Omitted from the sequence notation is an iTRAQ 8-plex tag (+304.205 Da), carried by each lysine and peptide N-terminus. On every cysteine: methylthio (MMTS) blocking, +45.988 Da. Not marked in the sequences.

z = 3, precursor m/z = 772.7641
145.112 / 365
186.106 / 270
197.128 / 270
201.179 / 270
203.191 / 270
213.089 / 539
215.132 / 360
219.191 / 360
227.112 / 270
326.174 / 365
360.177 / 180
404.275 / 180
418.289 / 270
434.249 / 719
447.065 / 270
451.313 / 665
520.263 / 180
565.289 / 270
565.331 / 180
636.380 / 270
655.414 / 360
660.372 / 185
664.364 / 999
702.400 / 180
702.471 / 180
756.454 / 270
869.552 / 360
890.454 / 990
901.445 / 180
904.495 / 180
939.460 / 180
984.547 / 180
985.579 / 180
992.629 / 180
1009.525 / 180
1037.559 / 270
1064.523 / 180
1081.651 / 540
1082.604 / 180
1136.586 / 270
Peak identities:
mz,ion
451.313,y1
655.414,y3
756.454,y4
869.552,y5
984.547,y6
434.249,b1
565.289,b2
664.364,b3
890.454,b5
1136.586,b7
636.380,a3
197.128,VP internal
Candidates, best first:
- EMVPEFVVPDLTGFK (99%)
Modifications: only the fixed ones; Elemental formula: C94[13C]14H170N22[15N]2O29S; Precursor error: +0.3 ppm; Cleavages seen: 10 of 14; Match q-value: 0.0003; From protein: Large ribosomal subunit protein mL41 (MRPL41, Q8IXM3); Stretches of unproven order: P4-E5, F6-V7, V8-P9, G13-F14

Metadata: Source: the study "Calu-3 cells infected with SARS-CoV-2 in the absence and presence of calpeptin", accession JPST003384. The sample under study is from Homo sapiens. Sample conditions: strain: Calu-3; material: cells. The enzyme used for digestion was trypsin. The measurements were made on TripleTOF 5600.